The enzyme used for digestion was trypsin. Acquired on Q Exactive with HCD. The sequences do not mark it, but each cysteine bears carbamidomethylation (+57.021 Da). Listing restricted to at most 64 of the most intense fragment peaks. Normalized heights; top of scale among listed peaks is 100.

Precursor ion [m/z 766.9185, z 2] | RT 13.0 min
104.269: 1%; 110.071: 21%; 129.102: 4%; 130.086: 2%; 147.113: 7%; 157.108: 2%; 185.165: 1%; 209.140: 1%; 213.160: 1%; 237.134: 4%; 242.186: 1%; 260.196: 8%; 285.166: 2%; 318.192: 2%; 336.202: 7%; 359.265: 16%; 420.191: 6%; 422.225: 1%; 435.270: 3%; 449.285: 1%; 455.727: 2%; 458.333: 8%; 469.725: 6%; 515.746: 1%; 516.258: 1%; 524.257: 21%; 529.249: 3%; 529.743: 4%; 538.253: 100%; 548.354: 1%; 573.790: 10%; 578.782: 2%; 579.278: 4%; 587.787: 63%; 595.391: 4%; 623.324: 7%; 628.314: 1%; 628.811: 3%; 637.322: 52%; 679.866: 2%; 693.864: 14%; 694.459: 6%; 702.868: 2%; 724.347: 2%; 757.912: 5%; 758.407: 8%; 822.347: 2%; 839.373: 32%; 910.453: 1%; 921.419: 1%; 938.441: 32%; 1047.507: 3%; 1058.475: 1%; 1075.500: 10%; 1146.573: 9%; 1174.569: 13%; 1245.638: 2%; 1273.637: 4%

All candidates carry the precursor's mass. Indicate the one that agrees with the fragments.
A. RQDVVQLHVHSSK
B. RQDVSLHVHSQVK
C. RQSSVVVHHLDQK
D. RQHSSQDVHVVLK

Answer: D (RQHSSQDVHVVLK). b and y ions with a match: 3 for A, 3 for B, 3 for C and 20 for D.

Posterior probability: 0.99
Ions assigned: 110.071 immonium H; 129.102 y1-H2O; 130.086 y1-NH3; 147.113 y1; 185.165 int(VL-CO); 209.140 int(VH-CO); 213.160 int(VL); 237.134 int(VH); 242.186 y2-H2O; 260.196 y2; 285.166 b2; 336.202 int(VHV); 359.265 y3; 420.191 b7++; 422.225 b3; 435.270 int(VHVV); 449.285 int(HVVL); 458.333 y4; 469.725 b8++; 529.249 b9-H2O++; 529.743 b9-NH3++; 538.253 b9++; 578.782 b10-H2O++; 579.278 b10-NH3++; 587.787 b10++; 595.391 y5; 628.314 b11-H2O++; 628.811 b11-NH3++; 637.322 b11++; 679.866 y12-H2O++; 693.864 b12++; 694.459 y6; 724.347 b6; 757.912 p-H2O++; 758.407 p-NH3++; 822.347 b7-NH3; 839.373 b7; 921.419 b8-NH3; 938.441 b8; 1047.507 a9; 1058.475 b9-NH3; 1075.500 b9; 1146.573 a10; 1174.569 b10; 1245.638 a11; 1273.637 b11